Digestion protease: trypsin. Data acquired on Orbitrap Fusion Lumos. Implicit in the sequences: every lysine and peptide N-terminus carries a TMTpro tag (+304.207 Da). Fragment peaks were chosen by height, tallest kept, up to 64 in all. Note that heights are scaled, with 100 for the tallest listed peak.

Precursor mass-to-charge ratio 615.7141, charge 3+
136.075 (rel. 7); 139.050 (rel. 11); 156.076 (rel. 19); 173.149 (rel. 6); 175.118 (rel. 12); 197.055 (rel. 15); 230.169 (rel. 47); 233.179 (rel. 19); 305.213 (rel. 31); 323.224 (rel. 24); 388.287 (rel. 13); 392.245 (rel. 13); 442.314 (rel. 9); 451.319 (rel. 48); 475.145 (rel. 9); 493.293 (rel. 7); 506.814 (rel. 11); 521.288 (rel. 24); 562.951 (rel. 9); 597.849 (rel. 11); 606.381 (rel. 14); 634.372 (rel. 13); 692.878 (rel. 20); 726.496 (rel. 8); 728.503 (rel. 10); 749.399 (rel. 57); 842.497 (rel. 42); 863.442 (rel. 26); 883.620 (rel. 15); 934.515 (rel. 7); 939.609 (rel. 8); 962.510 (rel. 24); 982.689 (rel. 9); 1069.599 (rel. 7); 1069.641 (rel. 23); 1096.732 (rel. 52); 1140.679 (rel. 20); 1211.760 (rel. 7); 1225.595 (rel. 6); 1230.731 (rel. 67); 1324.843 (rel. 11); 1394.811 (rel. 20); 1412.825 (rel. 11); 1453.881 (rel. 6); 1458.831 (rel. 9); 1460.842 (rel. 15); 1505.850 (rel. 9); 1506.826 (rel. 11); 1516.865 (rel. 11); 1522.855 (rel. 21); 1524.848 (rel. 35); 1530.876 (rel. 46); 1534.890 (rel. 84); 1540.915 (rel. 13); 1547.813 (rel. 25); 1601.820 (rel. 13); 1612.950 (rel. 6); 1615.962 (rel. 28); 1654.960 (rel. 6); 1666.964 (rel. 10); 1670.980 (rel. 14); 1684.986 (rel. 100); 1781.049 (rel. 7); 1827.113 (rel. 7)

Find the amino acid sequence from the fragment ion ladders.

Precursor at m/z 615.7141 and 3+, hence neutral mass 1844.120 Da.

Start at 19.018 (water plus a proton) and follow the y series from the C-terminus:
y1 451.319: +432.301 = K(+304.21)
y2 883.620: +432.301 = K(+304.21)
y3 982.689: +99.069 = V
y4 1096.732: +114.043 = N
y5 1211.760: +115.028 = D
y6 1324.843: +113.083 = L/I
y7 1453.881: +129.038 = E
Gap between the last y ion and the whole peptide (MH+): 391.25 = S with the terminal +304.21

Reading the b ions from the N-terminus, with a proton (1.007) as the start:
b1 392.245: +391.238 = S with the terminal +304.21
b2 521.288: +129.043 = E
b3 634.372: +113.084 = L/I
b4 749.399: +115.027 = D
b5 863.442: +114.043 = N
b6 962.510: +99.068 = V
b7 1394.811: +432.301 = K(+304.21)
Taking water and the last b ion from MH+ leaves 432.31 = K(+304.21)

matched_peptide = SEIDNVKK; calculated_mass = 1844.119 Da. Telling L from I takes more than these masses.

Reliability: 0.99
Fragment matches: y1 at 451.32 | y2 at 883.62 | y2²⁺ at 442.31 | y3 at 982.69 | y4 at 1096.73 | y5 at 1211.76 | y5²⁺ at 606.38 | y6 at 1324.84 | y7 at 1453.88 | b1 at 392.25 | b2 at 521.29 | b3 at 634.37 | b4 at 749.40 | b5 at 863.44 | b6 at 962.51 | b7 at 1394.81 | a2 at 493.29 | a6 at 934.52 | tag ion at 305.21